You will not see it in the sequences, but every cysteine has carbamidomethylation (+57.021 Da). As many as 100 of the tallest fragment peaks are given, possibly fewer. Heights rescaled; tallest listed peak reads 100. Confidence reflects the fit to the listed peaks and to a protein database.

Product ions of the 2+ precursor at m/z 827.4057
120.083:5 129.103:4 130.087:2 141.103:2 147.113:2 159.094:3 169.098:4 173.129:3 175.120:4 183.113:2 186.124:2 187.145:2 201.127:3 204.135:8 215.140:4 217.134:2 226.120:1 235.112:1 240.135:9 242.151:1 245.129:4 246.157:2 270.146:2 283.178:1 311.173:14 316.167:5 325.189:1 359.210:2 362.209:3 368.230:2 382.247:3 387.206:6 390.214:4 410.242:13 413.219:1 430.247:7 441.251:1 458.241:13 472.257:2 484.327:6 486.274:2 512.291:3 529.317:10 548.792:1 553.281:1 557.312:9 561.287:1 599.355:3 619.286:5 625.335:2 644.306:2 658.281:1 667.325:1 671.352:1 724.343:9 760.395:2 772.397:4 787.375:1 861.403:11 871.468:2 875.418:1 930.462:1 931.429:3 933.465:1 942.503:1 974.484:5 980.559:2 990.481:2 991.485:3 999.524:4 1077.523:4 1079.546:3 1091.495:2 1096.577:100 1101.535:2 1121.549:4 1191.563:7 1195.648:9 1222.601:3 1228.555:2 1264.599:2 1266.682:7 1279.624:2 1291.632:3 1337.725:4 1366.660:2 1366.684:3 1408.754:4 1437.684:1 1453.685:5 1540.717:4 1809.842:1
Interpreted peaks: 120.083 (imm(F)) | 129.103 (y1-H2O) | 130.087 (y1-NH3) | 147.113 (y1) | 159.094 (imm(W)) | 173.129 (a2) | 183.113 (b2-H2O) | 186.124 (y2-H2O) | 201.127 (b2) | 204.135 (y2) | 270.146 (b3-H2O) | 362.209 (internal TFL) | 390.214 (y3) | 553.281 (y4) | 561.287 (y9^2) | 667.325 (y5) | 724.343 (y6) | 861.403 (y7) | 930.462 (b9) | 974.484 (y8) | 1101.535 (b11) | 1121.549 (y9) | 1222.601 (y10) | 1264.599 (b12) | 1279.624 (y11) | 1366.660 (y12) | 1453.685 (y13) | 1540.717 (y14)
Sequence: LSSSGTFLHGNYWGK [0.99]
PTMs: none; Elemental formula: C76H108N20O22; Matched intensity: 22%; Bonds covered: 14 of 14; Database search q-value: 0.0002; Protein's organism: Streptomyces rimosus; Neutral mass: 1652.797 Da

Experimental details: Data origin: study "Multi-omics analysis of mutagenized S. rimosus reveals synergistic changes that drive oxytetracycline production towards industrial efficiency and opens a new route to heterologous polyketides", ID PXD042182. Species of origin: Streptomyces rimosus subsp. rimosus. Sample details: material: cells. Protease for the digest: trypsin. Analysis was carried out on Q Exactive HF. The software merged each recognised isotope cluster into one peak at charge 1.